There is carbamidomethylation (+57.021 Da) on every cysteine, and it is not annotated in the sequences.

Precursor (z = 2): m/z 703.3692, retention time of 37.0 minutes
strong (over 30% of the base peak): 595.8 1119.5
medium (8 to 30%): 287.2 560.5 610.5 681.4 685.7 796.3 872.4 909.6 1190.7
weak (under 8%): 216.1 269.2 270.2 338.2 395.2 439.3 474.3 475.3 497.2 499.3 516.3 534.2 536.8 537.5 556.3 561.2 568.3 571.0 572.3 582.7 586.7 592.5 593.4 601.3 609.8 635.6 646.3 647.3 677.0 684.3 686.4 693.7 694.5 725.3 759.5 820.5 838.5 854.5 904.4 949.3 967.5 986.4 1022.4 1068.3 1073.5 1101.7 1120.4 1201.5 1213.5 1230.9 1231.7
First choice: SQAPLIDLETYR (0.99)
Theoretical neutral mass: 1404.7249 Da
Matched intensity: 73%
Bond coverage: 9 of 11
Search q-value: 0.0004
Protein: Propanediol dehydratase medium subunit (pduD, A0A1F2PFP7)
Location: 145-156
Neutral mass: 1404.724 Da
Peptide ends: one end was not made by the enzyme
Residues the ladder does not order: S1-Q2, Y11-R12
Fragment ions: b2 at 216.1 | b3 at 287.2 | y2 at 338.2 | y3 at 439.3 | y9++ at 560.5 | y4 at 568.3 | b6-H2O at 592.5 | y10++ at 595.8 | b6 at 610.5 | y5 at 681.4 | prec-H2O++ at 694.5 | y6 at 796.3 | b8 at 838.5 | y7 at 909.6 | b9 at 967.5 | y8 at 1022.4 | y9 at 1119.5 | y9 isotope at 1120.4 | y10 at 1190.7

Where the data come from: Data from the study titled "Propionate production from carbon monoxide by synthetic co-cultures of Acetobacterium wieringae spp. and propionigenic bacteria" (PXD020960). Species in the dataset: Acetobacterium wieringae and Anaerotignum neopropionicum DSM 3847. Sample details: strain: Acetobacterium wieringae strain JM + Anaerotignum neopropionicum DSM 3847; material: cell pellet; treatment: carbon monoxide with 20 mM acetate; medium: basal medium with 1 mM formate, 0.1 g/L yeast extract, 20 mM acetate, CO/N2/CO2 (50:30:20) headspace; time: day 15; extract: SDS lysate, in-gel trypsin digest; fraction: gel slice 3. Digestion: trypsin. Fragmentation by CID; spectra measured on LTQ Orbitrap. Fragment masses are of low resolution, good to about 0.5 m/z.